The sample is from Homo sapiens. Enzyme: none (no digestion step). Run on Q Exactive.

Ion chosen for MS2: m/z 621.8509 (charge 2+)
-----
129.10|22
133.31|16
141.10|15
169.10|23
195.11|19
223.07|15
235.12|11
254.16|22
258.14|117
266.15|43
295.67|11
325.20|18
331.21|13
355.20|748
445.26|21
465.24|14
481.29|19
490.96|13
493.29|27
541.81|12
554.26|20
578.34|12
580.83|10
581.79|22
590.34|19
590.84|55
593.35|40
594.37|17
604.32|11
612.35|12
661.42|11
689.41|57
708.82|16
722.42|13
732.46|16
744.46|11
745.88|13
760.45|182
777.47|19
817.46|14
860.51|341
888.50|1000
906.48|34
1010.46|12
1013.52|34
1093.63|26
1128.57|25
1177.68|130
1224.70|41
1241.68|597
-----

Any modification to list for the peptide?
Negative.

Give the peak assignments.
258.14  y(3)+ +PAA
355.20  y(4)+ +P
169.10  b(2)+ +AP
325.20  b(3)+ +R
493.29  b(5)+ +PA
590.34  b(6)+ +P
295.67  b(6)++
689.41  b(7)+ +V
760.45  b(8)+ +A
888.50  b(9)+ +Q
541.81  b(11)++ +PP
141.10  a(2)+
661.42  a(7)+
860.51  a(9)+
195.11  internal-PP
254.16  internal-PR
266.15  internal-PAP

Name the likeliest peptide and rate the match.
{"APRPAPVAQPPAA": "confident, 99%"}

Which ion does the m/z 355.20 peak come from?
The identity of the m/z 355.20 peak is y(4)+: the last 4 residues (PPAA), charge 1+.

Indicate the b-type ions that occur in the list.
b2, b3, b5, b6, b7, b8, b9 and b11.

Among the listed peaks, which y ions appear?
y3 and y4.